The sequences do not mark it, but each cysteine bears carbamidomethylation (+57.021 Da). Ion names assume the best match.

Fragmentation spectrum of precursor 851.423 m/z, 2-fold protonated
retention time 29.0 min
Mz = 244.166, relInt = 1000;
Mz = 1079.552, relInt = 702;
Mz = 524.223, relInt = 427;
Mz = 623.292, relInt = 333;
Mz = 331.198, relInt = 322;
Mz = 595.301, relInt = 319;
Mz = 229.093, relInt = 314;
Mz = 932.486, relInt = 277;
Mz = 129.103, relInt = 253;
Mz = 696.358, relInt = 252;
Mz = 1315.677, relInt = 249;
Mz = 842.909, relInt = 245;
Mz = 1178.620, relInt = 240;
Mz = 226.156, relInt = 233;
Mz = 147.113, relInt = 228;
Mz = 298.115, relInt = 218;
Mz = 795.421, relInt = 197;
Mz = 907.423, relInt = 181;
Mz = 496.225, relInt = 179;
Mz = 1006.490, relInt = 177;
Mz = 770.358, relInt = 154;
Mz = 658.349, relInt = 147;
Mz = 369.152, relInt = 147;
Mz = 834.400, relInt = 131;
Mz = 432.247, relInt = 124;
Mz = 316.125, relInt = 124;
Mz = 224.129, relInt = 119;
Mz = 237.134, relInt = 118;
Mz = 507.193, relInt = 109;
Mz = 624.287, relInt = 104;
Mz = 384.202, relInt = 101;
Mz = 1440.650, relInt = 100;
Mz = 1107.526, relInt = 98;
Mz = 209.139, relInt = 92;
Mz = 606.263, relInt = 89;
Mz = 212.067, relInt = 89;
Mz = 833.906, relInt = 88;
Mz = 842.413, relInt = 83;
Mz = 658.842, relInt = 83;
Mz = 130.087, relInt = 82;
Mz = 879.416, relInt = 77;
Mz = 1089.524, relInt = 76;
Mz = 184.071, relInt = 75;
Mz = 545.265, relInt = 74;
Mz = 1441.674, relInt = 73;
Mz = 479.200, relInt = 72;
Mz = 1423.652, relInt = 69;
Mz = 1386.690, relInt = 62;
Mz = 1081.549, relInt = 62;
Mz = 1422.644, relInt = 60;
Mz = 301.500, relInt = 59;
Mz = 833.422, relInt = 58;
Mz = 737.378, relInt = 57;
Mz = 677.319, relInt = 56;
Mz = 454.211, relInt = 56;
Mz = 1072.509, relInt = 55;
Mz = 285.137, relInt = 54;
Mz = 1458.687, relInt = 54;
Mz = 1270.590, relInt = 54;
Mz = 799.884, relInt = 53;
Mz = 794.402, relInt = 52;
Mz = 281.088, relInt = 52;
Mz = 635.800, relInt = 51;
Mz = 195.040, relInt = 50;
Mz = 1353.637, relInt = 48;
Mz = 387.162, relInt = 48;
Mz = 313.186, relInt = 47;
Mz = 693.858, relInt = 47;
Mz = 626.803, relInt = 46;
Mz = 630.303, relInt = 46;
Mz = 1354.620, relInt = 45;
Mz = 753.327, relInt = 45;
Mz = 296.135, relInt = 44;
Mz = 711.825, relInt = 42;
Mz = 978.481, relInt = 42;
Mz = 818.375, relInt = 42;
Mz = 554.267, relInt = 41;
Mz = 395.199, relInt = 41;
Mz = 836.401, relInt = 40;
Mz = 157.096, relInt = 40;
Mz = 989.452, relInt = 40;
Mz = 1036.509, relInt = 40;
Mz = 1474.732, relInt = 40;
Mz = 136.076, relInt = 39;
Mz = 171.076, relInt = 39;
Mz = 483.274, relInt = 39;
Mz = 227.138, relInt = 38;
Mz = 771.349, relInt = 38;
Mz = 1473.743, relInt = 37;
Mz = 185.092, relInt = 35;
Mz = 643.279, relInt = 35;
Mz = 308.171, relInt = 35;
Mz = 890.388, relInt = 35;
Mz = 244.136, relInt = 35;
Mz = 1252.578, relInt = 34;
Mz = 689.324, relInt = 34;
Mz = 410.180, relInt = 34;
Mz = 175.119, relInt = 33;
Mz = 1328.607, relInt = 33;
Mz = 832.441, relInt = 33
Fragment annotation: 147.113 y1 +K; 244.166 y2 +P; 331.198 y3 +S; 432.247 y4 +T; 595.301 y5 +Y; 696.358 y6 +T; 795.421 y7 +V; 932.486 y8 +H; 1079.552 y9 +F; 1178.620 y10 +V; 1315.677 y11 +H; 658.349 y11++; 1386.690 y12 +A; 693.858 y12++; 1473.743 y13 +S; 737.378 y13++; 794.402 y14++ +N; 229.093 b2 +NN; 316.125 b3 +S; 387.162 b4 +A; 524.223 b5 +H; 623.292 b6 +V; 770.358 b7 +F; 907.423 b8 +H; 454.211 b8++; 1006.490 b9 +V; 1107.526 b10 +T; 554.267 b10++; 1270.590 b11 +Y; 635.800 b11++; 1458.687 b13 +TS; 129.103 y1-H2O; 130.087 y1-NH3; 226.156 y2-H2O; 227.138 y2-NH3; 313.186 y3-H2O; 212.067 b2-NH3; 298.115 b3-H2O; 369.152 b4-H2O; 507.193 b5-NH3; 606.263 b6-NH3; 753.327 b7-NH3; 890.388 b8-NH3; 989.452 b9-NH3; 1089.524 b10-H2O; 545.265 b10-H2O++; 1252.578 b11-H2O; 626.803 b11-H2O++; 1353.637 b12-H2O; 1354.620 b12-NH3; 677.319 b12-H2O++; 1440.650 b13-H2O; 1441.674 b13-NH3; 496.225 a5; 842.413 precursor-H2O++; 842.909 precursor-NH3++; 157.096 internal-SP-CO; 185.092 internal-SP; 209.139 internal-HV-CO; 237.134 internal-HV; 285.137 internal-FH; 296.135 internal-SAH; 308.171 internal-AHV; 384.202 internal-HVF; 410.180 internal-NSAH; 483.274 internal-VFHV; 136.076 immonium Y
ID: NNSAHVFHVTYTSPK
Match probability: 99%
Alternatives: none in contention
PTMs: none | Molecular formula: C76H112N22O23 | Calculated monoisotopic mass: 1700.8271 Da | Share of listed intensity explained: 84%

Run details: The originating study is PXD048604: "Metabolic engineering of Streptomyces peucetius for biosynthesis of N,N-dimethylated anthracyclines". Sample species: Streptomyces peucetius subsp. caesius. Cleaved with trypsin. Instrument and fragmentation method: Q Exactive HF, HCD.